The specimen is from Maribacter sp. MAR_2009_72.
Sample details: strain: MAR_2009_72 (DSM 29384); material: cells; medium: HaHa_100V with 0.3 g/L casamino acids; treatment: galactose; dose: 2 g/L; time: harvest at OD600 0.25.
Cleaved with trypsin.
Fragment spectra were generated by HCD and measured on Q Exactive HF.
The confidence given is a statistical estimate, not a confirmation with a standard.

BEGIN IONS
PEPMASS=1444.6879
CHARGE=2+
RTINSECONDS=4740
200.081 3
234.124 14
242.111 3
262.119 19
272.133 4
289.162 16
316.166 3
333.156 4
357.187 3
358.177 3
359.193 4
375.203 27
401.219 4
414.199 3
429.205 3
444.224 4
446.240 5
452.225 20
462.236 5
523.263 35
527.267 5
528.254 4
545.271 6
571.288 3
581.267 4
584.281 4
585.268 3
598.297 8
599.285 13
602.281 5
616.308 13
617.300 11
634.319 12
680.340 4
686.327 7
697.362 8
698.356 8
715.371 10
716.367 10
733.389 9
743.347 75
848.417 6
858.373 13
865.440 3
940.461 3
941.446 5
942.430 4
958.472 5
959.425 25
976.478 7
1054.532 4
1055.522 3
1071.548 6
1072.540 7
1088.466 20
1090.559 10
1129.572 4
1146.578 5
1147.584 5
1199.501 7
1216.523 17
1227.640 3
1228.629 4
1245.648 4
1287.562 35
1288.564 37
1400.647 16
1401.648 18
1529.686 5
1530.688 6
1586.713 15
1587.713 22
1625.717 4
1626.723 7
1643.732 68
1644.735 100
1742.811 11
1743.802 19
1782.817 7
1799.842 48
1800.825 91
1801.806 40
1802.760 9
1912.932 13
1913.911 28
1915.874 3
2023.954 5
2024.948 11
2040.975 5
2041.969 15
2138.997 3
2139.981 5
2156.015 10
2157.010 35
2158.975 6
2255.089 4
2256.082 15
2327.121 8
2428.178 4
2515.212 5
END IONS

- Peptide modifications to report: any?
  None to report.

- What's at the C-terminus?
  R, arginine.

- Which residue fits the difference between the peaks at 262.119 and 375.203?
  Observed difference: 113.084. Matching residue: leucine or isoleucine (L/I). Residue mass: 113.084.

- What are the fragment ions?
  289.162 y2
452.225 y3
523.263 y4
686.327 y5
743.347 y6
858.373 y7
959.425 y8
1088.466 y9
1216.523 y10
1287.562 y11
1400.647 y12
1529.686 y13
1586.713 y14
1643.732 y15
1742.811 y16
2040.975 y19
2156.015 y20
262.119 b2
375.203 b3
462.236 b4
634.319 b6
733.389 b7
848.417 b8
976.478 b9
1146.578 b11
1245.648 b12
272.133 y2-NH3
1199.501 y10-NH3
1625.717 y15-H2O
2023.954 y19-NH3
358.177 b3-NH3
444.224 b4-H2O
545.271 b5-H2O
616.308 b6-H2O
617.300 b6-NH3
715.371 b7-H2O
716.367 b7-NH3
958.472 b9-H2O
1071.548 b10-H2O
1072.540 b10-NH3
1227.640 b12-H2O
1228.629 b12-NH3
234.124 a2
359.193 int(STAV)
414.199 int(AVDQ)
1147.584 b11 M+1
1288.564 y11 M+1
1401.648 y12 M+1
1530.688 y13 M+1
1587.713 y14 M+1
1626.723 y15-H2O M+1
1644.735 y15 M+1
1743.802 y16 M+1
2024.948 y19-NH3 M+1

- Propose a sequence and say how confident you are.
  NFLSTAVDQLGVGGEIAQETDGYAYNR
ID confidence: 0.99
Runners-up: -

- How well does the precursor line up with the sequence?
  Error in ppm: -0.4 (calculated m/z 1444.6885).